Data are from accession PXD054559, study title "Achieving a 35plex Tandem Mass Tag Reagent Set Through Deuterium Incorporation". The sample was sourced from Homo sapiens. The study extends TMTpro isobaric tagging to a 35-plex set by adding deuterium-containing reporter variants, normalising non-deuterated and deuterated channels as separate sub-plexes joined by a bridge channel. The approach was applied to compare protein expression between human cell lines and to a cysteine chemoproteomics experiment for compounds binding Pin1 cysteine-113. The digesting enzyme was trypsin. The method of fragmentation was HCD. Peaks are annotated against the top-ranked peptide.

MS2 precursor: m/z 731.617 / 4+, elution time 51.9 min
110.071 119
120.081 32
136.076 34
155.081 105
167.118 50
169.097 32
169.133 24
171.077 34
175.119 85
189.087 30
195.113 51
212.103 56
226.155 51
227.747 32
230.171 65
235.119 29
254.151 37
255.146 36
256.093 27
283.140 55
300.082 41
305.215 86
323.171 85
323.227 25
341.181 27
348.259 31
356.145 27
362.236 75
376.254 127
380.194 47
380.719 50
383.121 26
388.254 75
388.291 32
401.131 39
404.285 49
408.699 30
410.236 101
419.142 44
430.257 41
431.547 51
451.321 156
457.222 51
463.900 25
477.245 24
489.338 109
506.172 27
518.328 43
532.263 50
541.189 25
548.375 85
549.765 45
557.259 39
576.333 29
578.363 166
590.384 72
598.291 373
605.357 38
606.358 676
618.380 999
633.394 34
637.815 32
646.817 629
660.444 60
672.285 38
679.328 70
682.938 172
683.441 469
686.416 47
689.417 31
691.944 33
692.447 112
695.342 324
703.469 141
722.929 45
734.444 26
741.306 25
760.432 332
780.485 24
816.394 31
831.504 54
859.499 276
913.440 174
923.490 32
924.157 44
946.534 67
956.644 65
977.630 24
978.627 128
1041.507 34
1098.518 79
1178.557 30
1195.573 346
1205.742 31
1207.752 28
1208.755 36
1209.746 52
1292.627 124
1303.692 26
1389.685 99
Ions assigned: 110.071 Imm-H, 120.081 Imm-F, 136.076 Imm-Y, 155.081 int. PG, 167.118 int. PP-CO, 169.097 int. AP, 171.077 int. ST-H2O, 175.119 y1, 189.087 int. ST, 195.113 int. PP, 212.103 int. PGG, 235.119 int. PH, 254.151 int. PGV, 283.140 int. PGGA, 305.215 whole tag, 341.181 int. PGVS, 362.236 b1, 380.194 int. PPGGA, 408.699 y6 2+, 419.142 int. STDD, 431.547 y12 3+, 457.222 y7 2+, 463.900 y13 3+, 477.245 int. PPPGGA, 532.263 y4, 549.765 y10 2+, 557.259 int. PGVSTD, 578.363 a3, 598.291 y11 2+, 606.358 b3, 646.817 y12 2+, 679.328 y5, 695.342 y13 2+, 760.432 b5, 816.394 y6, 831.504 a6, 859.499 b6, 913.440 y7, 946.534 b7, 1041.507 y9, 1098.518 y10, 1178.557 y11-NH3, 1195.573 y11, 1292.627 y12, 1389.685 y13
Peptide candidates:
* [+304.2071]-GPFPGVSTDDSAVPPPGGAPHFGHYR | 99%
Calculated mass: 2922.4374 Da | Share of listed intensity explained: 55% | Backbone bonds with an ion: 15 of 25 | Source protein: E3 ubiquitin-protein ligase ZNRF1 (ZNRF1, Q8ND25) | Position in protein: 13-38 | Residues the ladder does not order: P2-F3, P4-G5, T8-V13, G18-A19, G23-Y25